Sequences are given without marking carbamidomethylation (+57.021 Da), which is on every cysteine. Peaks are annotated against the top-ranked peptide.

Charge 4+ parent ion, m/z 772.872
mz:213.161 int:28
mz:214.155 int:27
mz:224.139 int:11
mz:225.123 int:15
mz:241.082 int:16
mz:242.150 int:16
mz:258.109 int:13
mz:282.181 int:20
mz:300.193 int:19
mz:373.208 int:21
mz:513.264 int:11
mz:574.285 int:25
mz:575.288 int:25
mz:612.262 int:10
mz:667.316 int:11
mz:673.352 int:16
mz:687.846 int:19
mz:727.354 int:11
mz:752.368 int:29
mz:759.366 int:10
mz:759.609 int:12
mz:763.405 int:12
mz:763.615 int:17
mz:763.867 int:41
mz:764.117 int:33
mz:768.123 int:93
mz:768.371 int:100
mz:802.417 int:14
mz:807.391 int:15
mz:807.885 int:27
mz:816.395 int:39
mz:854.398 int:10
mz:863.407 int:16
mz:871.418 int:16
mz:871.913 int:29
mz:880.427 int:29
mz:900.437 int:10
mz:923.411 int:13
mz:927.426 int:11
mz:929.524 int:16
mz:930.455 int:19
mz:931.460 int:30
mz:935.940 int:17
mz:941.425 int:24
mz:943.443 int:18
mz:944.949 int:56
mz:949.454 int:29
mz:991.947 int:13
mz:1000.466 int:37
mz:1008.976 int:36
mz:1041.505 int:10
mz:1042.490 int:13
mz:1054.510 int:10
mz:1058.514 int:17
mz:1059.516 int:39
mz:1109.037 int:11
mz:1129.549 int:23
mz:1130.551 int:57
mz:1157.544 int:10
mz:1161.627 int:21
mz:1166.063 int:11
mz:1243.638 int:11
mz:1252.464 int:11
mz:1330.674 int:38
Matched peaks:
214.16  a2
224.14  b2-H2O
225.12  b2-NH3
242.15  b2
258.11  internal QE
687.85  y11(2+)
752.37  y12(2+)
768.12  parent-H2O(4+)
768.37  parent-NH3(4+)
807.39  y13-H2O(2+)
807.89  y13-NH3(2+)
816.40  y13(2+)
854.40  b7-NH3
871.42  b7
871.91  y14-NH3(2+)
880.43  y14(2+)
935.94  y15-H2O(2+)
941.43  b8-NH3
944.95  y15(2+)
949.45  y23(3+)
1000.47  y16-NH3(2+)
1008.98  y16(2+)
1054.51  b9-NH3
1109.04  y18(2+)
1157.54  y19-NH3(2+)
1166.06  y19(2+)
Ranking: {"QLEEEKNSLQEQQEEEEEARKNLEK via the M+1 peak": 0.90}
Calculated mass: 3086.4640 Da
Explained intensity: 50%
Cleavages seen: 9 of 24
Neutral mass: 3087.459 Da (M+1 peak)
Order not shown by the fragments: Q1-L2, E3-K6, S8-L9, E15-K25

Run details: The specimen is from Homo sapiens. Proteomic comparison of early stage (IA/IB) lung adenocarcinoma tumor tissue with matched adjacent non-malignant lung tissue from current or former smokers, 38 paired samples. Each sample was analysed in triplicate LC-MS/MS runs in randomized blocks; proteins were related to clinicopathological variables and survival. Recorded for this sample: material: lung tissue; clinical group: lung adenocarcinoma tumor; method: nanoLC-MS/MS, Q Exactive Plus, data-dependent, label-free. The digestion used trypsin. The method of fragmentation was HCD.